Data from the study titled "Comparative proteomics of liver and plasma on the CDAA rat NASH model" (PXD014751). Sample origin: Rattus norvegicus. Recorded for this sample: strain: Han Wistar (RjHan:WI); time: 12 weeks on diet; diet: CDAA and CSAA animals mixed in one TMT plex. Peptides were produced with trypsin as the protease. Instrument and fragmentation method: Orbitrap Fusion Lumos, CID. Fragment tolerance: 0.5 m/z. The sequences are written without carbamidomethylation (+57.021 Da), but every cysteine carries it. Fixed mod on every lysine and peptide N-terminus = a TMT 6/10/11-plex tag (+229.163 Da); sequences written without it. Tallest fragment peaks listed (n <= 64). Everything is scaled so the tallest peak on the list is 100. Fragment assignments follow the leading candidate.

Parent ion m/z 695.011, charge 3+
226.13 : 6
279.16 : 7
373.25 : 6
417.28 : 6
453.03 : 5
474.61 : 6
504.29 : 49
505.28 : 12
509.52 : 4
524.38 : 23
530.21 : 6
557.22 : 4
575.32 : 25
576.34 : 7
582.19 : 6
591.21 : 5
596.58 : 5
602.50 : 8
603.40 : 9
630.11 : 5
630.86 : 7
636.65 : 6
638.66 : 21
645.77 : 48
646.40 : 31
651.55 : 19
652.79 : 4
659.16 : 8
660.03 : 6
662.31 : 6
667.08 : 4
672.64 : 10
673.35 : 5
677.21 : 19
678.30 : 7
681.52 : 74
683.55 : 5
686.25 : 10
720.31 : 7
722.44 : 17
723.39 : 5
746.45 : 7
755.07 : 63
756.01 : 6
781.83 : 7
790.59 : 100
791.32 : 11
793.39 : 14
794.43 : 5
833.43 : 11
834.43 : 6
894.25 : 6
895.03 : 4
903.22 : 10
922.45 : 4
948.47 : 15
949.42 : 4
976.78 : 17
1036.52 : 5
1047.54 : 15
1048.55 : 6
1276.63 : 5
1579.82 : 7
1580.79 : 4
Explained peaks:
mz,ion
279.16,y2 +FL
504.29,y4 +PQ
575.32,y5 +A
722.44,y6 +F
793.39,y7 +A
922.45,y8 +E
1036.52,y9 +N
720.31,b4
833.43,b5 +I
948.47,b6 +D
1047.54,b7 +V
524.38,b7 2+
645.77,b9 2+ +NE
681.52,b10 2+ +A
755.07,b11 2+ +F
1579.82,b12 +A
790.59,b12 2+
903.22,b14 2+ +PQ
976.78,b15 2+ +F
557.22,y5-H2O
505.28,y4 isotope
576.34,y5 isotope
723.39,y6 isotope
794.43,y7 isotope
834.43,b5 isotope
949.42,b6 isotope
1048.55,b7 isotope
1580.79,b12 isotope
Peptide: DM[Oxidation]DLIDVNEAFAPQFL (confidence 99%)
Molecular formula: C91[13C]4H144N19[15N]O30S | Matched intensity: 66% | Protein match: 3-ketoacyl-CoA thiolase, mitochondrial (Acaa2, P13437) | Position in protein: 313-328 | Precursor neutral mass: 2082.011 Da | Residues the ladder does not order: D1-L4, P13-Q14